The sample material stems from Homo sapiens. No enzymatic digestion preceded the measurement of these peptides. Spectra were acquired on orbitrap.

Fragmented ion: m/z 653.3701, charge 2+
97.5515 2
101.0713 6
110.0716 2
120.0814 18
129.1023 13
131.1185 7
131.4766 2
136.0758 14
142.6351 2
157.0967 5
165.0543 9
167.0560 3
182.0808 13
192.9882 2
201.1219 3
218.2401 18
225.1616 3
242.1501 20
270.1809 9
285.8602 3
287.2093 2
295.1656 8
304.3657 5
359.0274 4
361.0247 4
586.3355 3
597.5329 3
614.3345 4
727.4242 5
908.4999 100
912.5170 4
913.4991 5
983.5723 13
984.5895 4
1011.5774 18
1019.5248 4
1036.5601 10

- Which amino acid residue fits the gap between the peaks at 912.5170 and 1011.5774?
  That is a gap of 99.0604, so it matches valine (V) (residue mass 99.0684).

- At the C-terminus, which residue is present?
  Y (tyrosine).

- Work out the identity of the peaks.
  182.0808 y1
295.1656 y2
908.4999 y8
1036.5601 y9
157.0967 b2
270.1809 b3
912.5170 b9
1011.5774 b10
1019.5248 y9-NH3
129.1023 a2
242.1501 internal-IQ
101.0713 immonium Q
120.0814 immonium F
136.0758 immonium Y

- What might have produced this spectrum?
  GVIQPGRGFVLY - 99%